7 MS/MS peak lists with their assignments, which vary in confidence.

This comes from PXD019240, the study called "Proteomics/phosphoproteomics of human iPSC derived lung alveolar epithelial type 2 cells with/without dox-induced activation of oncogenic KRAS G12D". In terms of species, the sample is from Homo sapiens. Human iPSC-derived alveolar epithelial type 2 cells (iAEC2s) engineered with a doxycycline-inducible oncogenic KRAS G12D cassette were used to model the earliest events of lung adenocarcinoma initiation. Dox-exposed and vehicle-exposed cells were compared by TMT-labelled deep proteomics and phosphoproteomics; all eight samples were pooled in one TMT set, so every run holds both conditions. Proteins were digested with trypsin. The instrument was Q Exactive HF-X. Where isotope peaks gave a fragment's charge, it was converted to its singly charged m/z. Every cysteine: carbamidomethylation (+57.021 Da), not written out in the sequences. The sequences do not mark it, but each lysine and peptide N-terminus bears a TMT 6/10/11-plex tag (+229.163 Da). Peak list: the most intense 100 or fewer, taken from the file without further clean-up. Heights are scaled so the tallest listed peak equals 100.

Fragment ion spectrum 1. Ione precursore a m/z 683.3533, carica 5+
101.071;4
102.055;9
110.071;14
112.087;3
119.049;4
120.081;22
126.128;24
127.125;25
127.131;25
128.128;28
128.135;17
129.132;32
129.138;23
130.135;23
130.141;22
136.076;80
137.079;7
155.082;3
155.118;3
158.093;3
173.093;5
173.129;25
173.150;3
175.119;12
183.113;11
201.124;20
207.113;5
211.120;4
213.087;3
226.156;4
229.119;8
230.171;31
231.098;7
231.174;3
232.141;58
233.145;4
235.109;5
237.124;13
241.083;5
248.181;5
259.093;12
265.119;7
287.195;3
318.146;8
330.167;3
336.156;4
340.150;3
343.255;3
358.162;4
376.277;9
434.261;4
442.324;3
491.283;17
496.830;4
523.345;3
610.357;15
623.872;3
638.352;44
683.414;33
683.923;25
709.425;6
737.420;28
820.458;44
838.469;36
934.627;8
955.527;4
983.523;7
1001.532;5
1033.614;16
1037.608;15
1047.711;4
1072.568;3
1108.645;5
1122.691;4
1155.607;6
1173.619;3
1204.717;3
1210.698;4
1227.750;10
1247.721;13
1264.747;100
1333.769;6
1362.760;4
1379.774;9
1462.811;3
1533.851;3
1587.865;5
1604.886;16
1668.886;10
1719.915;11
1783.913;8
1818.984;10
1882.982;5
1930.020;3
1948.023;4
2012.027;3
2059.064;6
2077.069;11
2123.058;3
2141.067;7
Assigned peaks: none
Match: no peptide assigned

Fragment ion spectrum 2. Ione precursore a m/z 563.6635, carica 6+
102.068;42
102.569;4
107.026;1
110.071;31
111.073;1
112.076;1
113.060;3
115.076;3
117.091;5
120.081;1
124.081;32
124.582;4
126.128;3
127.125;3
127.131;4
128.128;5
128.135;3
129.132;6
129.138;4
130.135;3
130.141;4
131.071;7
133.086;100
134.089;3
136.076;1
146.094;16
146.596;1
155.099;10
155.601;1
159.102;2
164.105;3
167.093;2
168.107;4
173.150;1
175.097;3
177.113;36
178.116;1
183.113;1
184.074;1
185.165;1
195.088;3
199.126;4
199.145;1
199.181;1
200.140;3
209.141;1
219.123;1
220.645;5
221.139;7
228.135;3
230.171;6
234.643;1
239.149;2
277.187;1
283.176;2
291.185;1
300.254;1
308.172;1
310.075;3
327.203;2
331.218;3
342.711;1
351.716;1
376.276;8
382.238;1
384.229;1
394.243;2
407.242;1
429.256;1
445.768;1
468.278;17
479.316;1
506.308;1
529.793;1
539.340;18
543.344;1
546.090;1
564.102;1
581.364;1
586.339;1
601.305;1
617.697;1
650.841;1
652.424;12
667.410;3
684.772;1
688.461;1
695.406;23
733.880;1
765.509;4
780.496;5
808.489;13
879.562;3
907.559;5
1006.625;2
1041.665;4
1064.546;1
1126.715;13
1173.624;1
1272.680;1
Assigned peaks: none
Match: no peptide assigned

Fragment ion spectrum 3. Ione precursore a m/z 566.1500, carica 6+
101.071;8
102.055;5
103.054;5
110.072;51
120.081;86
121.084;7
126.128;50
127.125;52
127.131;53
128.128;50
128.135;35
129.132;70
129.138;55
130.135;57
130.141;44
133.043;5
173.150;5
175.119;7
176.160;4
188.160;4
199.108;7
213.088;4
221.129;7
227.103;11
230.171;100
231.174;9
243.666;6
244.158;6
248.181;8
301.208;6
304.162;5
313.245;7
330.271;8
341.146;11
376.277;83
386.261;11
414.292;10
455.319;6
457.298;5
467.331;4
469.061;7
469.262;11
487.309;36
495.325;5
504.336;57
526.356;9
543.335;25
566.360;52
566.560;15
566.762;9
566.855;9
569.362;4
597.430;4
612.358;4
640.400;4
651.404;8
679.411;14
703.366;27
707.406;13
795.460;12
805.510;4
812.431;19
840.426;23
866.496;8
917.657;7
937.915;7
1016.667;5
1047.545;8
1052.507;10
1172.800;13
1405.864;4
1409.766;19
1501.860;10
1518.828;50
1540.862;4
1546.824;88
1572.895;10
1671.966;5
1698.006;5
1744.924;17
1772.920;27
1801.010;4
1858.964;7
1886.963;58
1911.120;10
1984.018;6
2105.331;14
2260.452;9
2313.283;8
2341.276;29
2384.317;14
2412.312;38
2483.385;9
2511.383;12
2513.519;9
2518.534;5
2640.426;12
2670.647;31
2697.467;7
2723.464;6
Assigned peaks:
y1 376.277
y2 504.336
y3 651.404
b1 301.208
b2 414.292
b3 543.335
b4 703.366
b5 840.426
b7 1052.507
b8 1409.766
b9 1546.824
b11 1772.920
b12 1886.963
b13 1984.018
b14 2341.276
b15 2412.312
b16 2511.383
b17 2640.426
y2-NH3 487.309
y2-NH3++ 244.158
y11-NH3++ 866.496
b18-H2O 2723.464
a5 812.431
a9 1518.828
a11 1744.924
a12 1858.964
a14 2313.283
a15 2384.317
a16 2483.385
internal-PE-CO 199.108
internal-PD 213.088
internal-PE 227.103
internal-PEN 341.146
internal-PK 455.319
internal-KH-CO 467.331
internal-KH 495.325
internal-PKA 526.356
internal-NPK 569.362
internal-NPKA 640.400
internal-HPDK 707.406
internal-PENPK 795.460
Imm-Q 101.071
Imm-E 102.055
Imm-H 110.072
Imm-F 120.081
Imm-C(cam) 133.043
intact tag 230.171
tag reporter 126.128
tag reporter 127.125
tag reporter 127.131
tag reporter 128.128
tag reporter 128.135
tag reporter 129.132
tag reporter 129.138
tag reporter 130.135
tag reporter 130.141
Imm-F isotope 121.084
intact tag isotope 231.174
Match: ALECHPDKHPENPKAVETFQK
Certainty: confident
Formula: C140[13C]16H247N35[15N]4O42S | Bonds covered: 18 of 20 | From protein: DnaJ homolog subfamily C member 12 (DNAJC12, Q9UKB3) | Species: Homo sapiens

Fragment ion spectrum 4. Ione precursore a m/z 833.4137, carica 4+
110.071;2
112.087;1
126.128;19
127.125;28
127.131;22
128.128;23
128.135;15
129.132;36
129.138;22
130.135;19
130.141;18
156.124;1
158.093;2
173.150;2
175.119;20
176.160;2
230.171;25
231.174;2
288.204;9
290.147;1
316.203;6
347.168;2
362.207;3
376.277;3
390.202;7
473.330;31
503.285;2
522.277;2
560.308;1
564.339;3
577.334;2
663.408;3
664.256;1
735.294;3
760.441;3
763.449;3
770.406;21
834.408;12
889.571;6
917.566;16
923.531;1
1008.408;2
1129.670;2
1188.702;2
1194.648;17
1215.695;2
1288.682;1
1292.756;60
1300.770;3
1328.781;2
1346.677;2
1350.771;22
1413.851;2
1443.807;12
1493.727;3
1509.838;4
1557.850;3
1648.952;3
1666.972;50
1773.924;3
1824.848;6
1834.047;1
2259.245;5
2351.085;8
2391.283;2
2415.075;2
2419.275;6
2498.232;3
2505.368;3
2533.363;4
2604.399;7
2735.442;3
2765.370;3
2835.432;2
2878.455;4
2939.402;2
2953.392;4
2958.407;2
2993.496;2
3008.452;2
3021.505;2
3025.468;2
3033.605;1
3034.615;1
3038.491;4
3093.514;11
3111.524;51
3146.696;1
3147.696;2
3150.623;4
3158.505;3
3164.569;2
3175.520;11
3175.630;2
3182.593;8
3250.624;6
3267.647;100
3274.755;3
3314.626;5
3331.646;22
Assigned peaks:
y1 175.119
y2 290.147
b1 390.202
b2 503.285
b3 560.308
b4 917.566
b8 1215.695
b9 1328.781
b10 1443.807
b11 1557.850
b13 1773.924
b15 2259.245
b16 2419.275
y1-NH3 158.093
y5-CH4SO 664.256
y6-CH4SO 735.294
y8-CH4SO 1008.408
y10-CH4SO 1493.727
a1 362.207
a4 889.571
a16 2391.283
Imm-R-NH3 112.087
intact tag 230.171
tag reporter 126.128
tag reporter 127.125
tag reporter 127.131
tag reporter 128.128
tag reporter 128.135
tag reporter 129.132
tag reporter 129.138
tag reporter 130.135
tag reporter 130.141
intact tag isotope 231.174
Match: CIGKPGGSLDNSEQKCIAM[Oxidation]CMDR
Certainty: leaning
Close rivals: CIGKPGGSLDNSEQKCIAMCM[Oxidation]DR, doubtful
Too few site-determining ions to place the modification firmly.
From protein: Mitochondrial import inner membrane translocase subunit Tim13 (TIMM13, Q9Y5L4) | Species: Homo sapiens

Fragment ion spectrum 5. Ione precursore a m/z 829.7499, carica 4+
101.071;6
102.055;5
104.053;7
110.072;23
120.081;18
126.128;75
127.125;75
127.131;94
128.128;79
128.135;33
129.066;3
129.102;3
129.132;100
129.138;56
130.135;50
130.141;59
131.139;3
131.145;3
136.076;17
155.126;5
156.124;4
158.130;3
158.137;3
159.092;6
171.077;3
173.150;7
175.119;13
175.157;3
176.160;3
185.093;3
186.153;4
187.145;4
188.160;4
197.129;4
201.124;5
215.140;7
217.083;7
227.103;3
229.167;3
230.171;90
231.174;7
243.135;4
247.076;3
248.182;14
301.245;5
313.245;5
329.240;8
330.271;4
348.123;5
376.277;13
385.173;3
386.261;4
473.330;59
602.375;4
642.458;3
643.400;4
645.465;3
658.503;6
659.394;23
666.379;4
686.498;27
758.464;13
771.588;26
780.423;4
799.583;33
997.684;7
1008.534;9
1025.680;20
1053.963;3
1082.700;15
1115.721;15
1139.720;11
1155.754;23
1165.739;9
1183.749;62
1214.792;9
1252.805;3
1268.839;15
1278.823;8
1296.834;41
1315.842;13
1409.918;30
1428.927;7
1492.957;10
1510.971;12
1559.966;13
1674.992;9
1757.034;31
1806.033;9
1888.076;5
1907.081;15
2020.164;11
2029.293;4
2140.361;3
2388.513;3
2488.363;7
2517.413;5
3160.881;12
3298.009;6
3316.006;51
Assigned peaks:
y1 376.277
y2 473.330
y3 602.375
y4 659.394
y5 758.464
y6 1115.721
y7 1214.792
y8 1315.842
y9 1428.927
y10 1559.966
y11 1674.992
y12 1806.033
y13 1907.081
y14 2020.164
y19 2517.413
b1 329.240
b2 686.498
b3 799.583
b5 1025.680
b6 1082.700
b7 1183.749
b8 1296.834
b9 1409.918
b10 1510.971
b12 1757.034
b13 1888.076
b7-H2O 1165.739
b8-H2O 1278.823
b10-H2O 1492.957
a1 301.245
a2 658.503
a3 771.588
a5 997.684
a7 1155.754
a8 1268.839
parent 3316.006
internal-TI-CO 187.145
internal-TI-H2O 197.129
internal-TV 201.124
internal-TI 215.140
internal-PE 227.103
internal-MD 247.076
internal-TMD 348.123
internal-PEGT 385.173
internal-KVGE 643.400
Imm-E 102.055
Imm-M 104.053
intact tag 230.171
tag reporter 126.128
tag reporter 127.125
tag reporter 127.131
tag reporter 128.128
tag reporter 128.135
tag reporter 129.132
tag reporter 129.138
tag reporter 130.135
tag reporter 130.141
tag reporter 131.139
tag reporter 131.145
intact tag isotope 231.174
Match: VKIPEGTILTMDMLTVKVGEPK
Certainty: confident
Formula: C139[13C]16H267N29[15N]4O40S2 | Bonds covered: 20 of 21 | From protein: N-acetylneuraminate-9-phosphate synthase (NANS, Q9NR45) | Species: Homo sapiens

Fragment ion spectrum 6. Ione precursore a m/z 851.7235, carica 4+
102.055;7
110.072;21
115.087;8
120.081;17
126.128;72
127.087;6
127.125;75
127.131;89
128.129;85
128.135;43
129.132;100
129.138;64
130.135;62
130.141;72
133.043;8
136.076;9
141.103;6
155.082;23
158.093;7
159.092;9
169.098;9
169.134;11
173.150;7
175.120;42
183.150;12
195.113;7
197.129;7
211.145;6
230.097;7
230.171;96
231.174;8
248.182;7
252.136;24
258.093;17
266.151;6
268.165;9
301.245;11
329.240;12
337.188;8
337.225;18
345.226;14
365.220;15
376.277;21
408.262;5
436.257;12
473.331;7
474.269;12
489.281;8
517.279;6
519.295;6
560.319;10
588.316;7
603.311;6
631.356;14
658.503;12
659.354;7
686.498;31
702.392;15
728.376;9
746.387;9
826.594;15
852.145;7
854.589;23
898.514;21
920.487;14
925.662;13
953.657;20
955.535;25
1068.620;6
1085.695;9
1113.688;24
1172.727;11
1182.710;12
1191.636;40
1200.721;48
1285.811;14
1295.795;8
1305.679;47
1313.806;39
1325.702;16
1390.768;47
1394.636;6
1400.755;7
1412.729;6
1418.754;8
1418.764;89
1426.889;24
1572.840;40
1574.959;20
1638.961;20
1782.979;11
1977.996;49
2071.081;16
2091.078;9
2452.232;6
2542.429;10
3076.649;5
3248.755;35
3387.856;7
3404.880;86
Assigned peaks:
y1 175.120
y3 345.226
y4 474.269
y5 603.311
y8 920.487
y12 1394.636
y15 1977.996
y16 2091.078
b1 329.240
b2 686.498
b4 854.589
b5 953.657
b6 1113.688
b7 1200.721
b8 1313.806
b9 1426.889
y1-NH3 158.093
b7-H2O 1182.710
b8-H2O 1295.795
a1 301.245
a2 658.503
a4 826.594
a5 925.662
a6 1085.695
a7 1172.727
a8 1285.811
internal-PAV 268.165
Imm-E 102.055
Imm-F 120.081
Imm-C(cam) 133.043
intact tag 230.171
tag reporter 126.128
tag reporter 127.125
tag reporter 127.131
tag reporter 128.129
tag reporter 128.135
tag reporter 129.132
tag reporter 129.138
tag reporter 130.135
tag reporter 130.141
intact tag isotope 231.174
Match: VKPAVCSLLPKEANCEGFIEEAVR
Certainty: confident
Formula: C142[13C]12H254N35[15N]3O43S2 | Bonds covered: 14 of 23 | From protein: Kelch-like protein 36 (KLHL36, Q8N4N3) | Species: Homo sapiens

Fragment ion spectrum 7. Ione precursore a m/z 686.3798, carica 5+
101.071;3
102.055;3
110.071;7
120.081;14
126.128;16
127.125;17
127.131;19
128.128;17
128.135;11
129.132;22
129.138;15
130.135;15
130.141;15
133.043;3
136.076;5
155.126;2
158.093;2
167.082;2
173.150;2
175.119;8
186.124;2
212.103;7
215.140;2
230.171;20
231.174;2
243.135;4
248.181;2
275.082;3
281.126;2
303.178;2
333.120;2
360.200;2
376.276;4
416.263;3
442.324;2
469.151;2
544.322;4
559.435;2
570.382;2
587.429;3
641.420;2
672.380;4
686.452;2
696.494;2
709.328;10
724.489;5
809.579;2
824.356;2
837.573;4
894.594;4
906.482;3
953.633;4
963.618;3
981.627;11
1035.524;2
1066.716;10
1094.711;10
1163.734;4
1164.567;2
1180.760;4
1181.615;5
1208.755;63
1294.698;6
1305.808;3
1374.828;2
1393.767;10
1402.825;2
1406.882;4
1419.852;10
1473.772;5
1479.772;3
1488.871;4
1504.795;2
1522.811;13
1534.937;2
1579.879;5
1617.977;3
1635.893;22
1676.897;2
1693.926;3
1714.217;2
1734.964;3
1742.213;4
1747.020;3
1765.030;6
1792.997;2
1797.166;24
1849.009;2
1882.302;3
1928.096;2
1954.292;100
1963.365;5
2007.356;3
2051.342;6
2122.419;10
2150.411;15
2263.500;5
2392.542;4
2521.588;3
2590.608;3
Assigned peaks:
y1 175.119
y3 360.200
y6 709.328
y7 824.356
y8 1181.615
y9 1294.698
y10 1393.767
y11 1522.811
y12 1635.893
y13 1734.964
y14 1849.009
b1 587.429
b2 724.489
b3 837.573
b4 894.594
b5 981.627
b6 1094.711
b7 1208.755
b8 1305.808
b9 1419.852
b10 1579.879
b11 1693.926
b12 1792.997
y1-NH3 158.093
y11-H2O 1504.795
b5-H2O 963.618
b9-NH3 1402.825
b11-NH3 1676.897
a1 559.435
a2 696.494
a3 809.579
a5 953.633
a6 1066.716
a7 1180.760
internal-NP 212.103
internal-LE-CO 215.140
internal-LE 243.135
internal-NC 275.082
Imm-E 102.055
Imm-H 110.071
Imm-C(cam) 133.043
Imm-Y 136.076
intact tag 230.171
tag reporter 126.128
tag reporter 127.125
tag reporter 127.131
tag reporter 128.128
tag reporter 128.135
tag reporter 129.132
tag reporter 129.138
tag reporter 130.135
tag reporter 130.141
intact tag isotope 231.174
Match: KHIGSINPNCNVLEVIKDGYENAR
Certainty: confident
Formula: C141[13C]12H250N39[15N]3O44S | Bonds covered: 20 of 23 | From protein: [Pyruvate dehydrogenase (acetyl-transferring)] kinase isozyme 1, mitochondrial (PDK1, Q15118) | Species: Homo sapiens